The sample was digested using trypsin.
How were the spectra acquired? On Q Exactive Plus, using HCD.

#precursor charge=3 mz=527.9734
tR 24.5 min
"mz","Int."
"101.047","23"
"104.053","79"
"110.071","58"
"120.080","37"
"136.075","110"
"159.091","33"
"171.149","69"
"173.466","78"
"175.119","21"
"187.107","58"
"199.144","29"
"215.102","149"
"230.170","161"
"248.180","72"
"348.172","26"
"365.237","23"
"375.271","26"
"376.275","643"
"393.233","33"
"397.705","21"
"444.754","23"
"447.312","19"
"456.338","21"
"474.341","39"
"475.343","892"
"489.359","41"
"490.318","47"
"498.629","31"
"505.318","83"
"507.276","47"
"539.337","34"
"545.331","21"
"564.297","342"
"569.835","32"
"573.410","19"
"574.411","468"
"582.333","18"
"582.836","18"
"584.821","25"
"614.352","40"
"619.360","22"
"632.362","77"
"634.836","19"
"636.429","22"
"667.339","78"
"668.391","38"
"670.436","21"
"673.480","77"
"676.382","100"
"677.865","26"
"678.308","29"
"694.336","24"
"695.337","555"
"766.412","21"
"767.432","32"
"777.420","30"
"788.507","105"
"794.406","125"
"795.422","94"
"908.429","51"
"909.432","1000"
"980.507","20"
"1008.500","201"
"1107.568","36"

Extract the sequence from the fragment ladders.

Charge 3+ and m/z 527.9734 put the neutral mass of the precursor at 1580.898 Da.

y ladder as read from the C-terminus, with water plus a proton (19.018) as the base:
y1 376.275: +357.257 = K(+229.16)
y2 475.343: +99.068 = V
y3 574.411: +99.068 = V
y4 673.480: +99.069 = V
y5 788.507: +115.027 = D
Beyond the last y ion, up to the whole peptide (MH+): 793.40 = a stretch of undetermined residues

b series, N-terminal residue first, counted from a proton (1.007):
b1 393.233: +392.226 = Y with the terminal +229.16
b2 507.276: +114.043 = N
b3 564.297: +57.021 = G
b4 695.337: +131.040 = M
b5 794.406: +99.069 = V
b6 909.432: +115.026 = D
b7 1008.500: +99.068 = V
b8 1107.568: +99.068 = V
Delta (MH+ - H2O - last b): 456.33 = a gap that may be K(+229.16) + V (this step gives no order)

The matching sequence is (tmt)-YNGMVDVVVK(tmt), which has a calculated mass of 1580.900 Da.

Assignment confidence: 0.99
Assignments:
  909.432 b6
  475.343 y2
  376.275 y1
  695.337 b4
  574.411 y3
  564.297 b3
  1008.500 b7
  230.170 cleaved tag
  215.102 internal-VD
  794.406 b5
  136.075 imm. Y
  788.507 y5
  104.053 imm. M
  667.339 a4
  673.480 y4
  171.149 internal-VV-CO
  187.107 internal-VD-CO
  507.276 b2
  1107.568 b8
  393.233 b1
  678.308 b4-NH3
  199.144 internal-VV
  365.237 a1
  766.412 a5
  980.507 a7